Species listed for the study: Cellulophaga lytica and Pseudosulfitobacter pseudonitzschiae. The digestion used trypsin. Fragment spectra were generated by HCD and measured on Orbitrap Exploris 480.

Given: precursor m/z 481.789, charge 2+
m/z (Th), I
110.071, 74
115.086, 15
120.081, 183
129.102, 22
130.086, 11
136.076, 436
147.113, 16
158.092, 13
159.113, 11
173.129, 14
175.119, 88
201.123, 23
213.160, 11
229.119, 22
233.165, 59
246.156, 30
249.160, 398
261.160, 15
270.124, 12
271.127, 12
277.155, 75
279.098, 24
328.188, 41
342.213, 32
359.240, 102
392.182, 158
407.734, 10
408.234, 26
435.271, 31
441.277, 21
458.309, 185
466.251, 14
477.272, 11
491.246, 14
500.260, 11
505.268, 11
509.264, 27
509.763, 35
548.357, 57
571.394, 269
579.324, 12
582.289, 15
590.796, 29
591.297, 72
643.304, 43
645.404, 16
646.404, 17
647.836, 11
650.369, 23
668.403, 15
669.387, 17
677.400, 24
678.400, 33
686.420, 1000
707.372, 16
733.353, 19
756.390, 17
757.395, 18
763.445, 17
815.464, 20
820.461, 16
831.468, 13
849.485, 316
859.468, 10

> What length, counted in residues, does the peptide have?
Number of residues: 8.

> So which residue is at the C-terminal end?
Arginine (R).

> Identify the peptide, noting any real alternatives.
LYDLVLAR
Confidence: confident, 99%

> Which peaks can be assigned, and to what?
* 686.420 = y6
* 136.076 = Imm-Y
* 249.160 = a2
* 849.485 = y7
* 571.394 = y5
* 458.309 = y4
* 392.182 = b3
* 359.240 = y3
* 175.119 = y1
* 277.155 = b2
* 328.188 = internal DLV
* 342.213 = y3-NH3
* 246.156 = y2
* 279.098 = internal YD
* 201.123 = internal DL-CO
* 229.119 = internal DL
* 441.277 = y4-NH3
* 669.387 = y6-NH3
* 668.403 = y6-H2O
* 491.246 = internal YDLV
* 831.468 = y7-H2O
* 158.092 = y1-NH3
* 477.272 = a4
* 505.268 = b4
* 213.160 = internal LV

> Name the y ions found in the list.
y1, y2, y3, y4, y5, y6 and y7.

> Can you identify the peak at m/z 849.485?
m/z 849.485: y7, the last 7 residues (YDLVLAR), charge 1+.

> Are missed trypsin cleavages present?
No missed cleavages.

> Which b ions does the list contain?
b2, b3 and b4.